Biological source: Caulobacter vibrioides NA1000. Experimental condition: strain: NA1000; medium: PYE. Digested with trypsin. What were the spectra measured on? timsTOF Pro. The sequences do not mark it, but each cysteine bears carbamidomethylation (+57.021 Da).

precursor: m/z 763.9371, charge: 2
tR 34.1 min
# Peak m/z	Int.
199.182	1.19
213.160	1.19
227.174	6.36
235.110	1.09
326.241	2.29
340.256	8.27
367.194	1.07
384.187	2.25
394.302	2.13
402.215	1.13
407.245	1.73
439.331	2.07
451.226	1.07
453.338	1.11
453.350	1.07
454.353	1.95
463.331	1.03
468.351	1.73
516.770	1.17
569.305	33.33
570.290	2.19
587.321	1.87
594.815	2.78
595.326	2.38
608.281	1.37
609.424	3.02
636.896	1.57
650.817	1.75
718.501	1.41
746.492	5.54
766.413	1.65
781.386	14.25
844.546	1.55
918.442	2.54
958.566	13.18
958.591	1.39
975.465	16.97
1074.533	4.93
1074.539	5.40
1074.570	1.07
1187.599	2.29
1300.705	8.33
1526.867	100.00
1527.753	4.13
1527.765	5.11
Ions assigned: 569.31 y5, 781.39 y7 +PD, 918.44 y8 +H, 975.47 y9 +G, 1074.53 y10 +V, 1187.60 y11 +L, 1300.71 y12 +I, 227.17 b2 +IL, 340.26 b3 +I, 453.34 b4 +L, 609.42 b6 +VG, 746.49 b7 +H, 958.57 b9 +PD, 384.19 y3-NH3, 199.18 a2, 718.50 a7, 1526.87 prec, 213.16 LV internal, 326.24 ILV internal, 439.33 LILV internal
ID: ILILVGHPDPAPER, probability 0.99
Calculated mass: 1525.8617 Da; Intensity explained: 82%; Bonds covered: 7 of 13; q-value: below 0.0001; From protein: NAD(P)H-quinone reductase (CCNA_00279, A0A0H3C375); Protein positions: 8-21